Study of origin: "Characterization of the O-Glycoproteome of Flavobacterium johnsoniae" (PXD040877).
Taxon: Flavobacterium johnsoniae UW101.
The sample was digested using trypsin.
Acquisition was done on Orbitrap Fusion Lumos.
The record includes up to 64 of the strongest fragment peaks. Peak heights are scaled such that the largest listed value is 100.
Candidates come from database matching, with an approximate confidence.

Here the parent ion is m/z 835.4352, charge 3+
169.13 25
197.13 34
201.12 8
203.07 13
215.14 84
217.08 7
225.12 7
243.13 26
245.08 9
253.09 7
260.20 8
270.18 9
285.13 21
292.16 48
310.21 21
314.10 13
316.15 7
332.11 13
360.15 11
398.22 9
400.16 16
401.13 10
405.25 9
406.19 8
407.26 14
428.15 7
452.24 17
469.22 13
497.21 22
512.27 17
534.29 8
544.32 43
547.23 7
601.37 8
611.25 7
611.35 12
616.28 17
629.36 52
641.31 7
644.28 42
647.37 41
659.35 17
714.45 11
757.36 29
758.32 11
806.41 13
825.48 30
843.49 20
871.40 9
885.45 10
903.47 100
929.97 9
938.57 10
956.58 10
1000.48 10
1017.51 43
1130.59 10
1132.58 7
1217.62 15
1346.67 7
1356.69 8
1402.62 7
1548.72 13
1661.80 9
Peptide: EIYKLPVLSDESLNPFDHFIK
Estimated confidence: high, 99%
Modified residues: none
Formula: C118H178N26O34
Matched intensity: 88%
Cleavages seen: 16 of 20
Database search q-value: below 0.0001
Protein: Phosphoadenosine phosphosulfate reductase (Fjoh_3011, A5FFI6)
Residues: 60-80
Residues whose order the peaks leave open: E1-I2, P6-V7, S9-D10, I20-K21
Ion assignments: 169.13 is PV-CO internal | 197.13 is PV internal | 201.12 is LS internal | 203.07 is SD internal | 215.14 is a2 | 217.08 is ES internal | 225.12 is b2-H2O | 243.13 is b2 | 245.08 is DE internal | 253.09 is DH internal | 260.20 is y2 | 285.13 is HF internal | 292.16 is YK internal | 310.21 is LPV internal | 314.10 is SDE-H2O internal | 316.15 is LSD internal | 332.11 is SDE internal | 360.15 is PFD internal | 398.22 is HFI internal | 400.16 is FDH internal | 405.25 is IYK internal | 406.19 is b3 | 407.26 is y3 | 452.24 is y7^2+ | 497.21 is PFDH internal | 512.27 is PVLSD internal | 534.29 is b4 | 544.32 is y4 | 547.23 is FDHF internal | 629.36 is b5-H2O | 641.31 is PVLSDE internal | 644.28 is PFDHF internal | 647.37 is b5 | 659.35 is y5 | 757.36 is PFDHFI internal | 806.41 is y6 | 825.48 is b7-H2O | 843.49 is b7 | 885.45 is y7-H2O | 903.47 is y7 | 938.57 is b8-H2O | 956.58 is b8 | 1000.48 is y8-NH3 | 1017.51 is y8 | 1130.59 is y9 | 1217.62 is y10 | 1346.67 is y11 | 1356.69 is b12-H2O | 1548.72 is y13 | 1661.80 is y14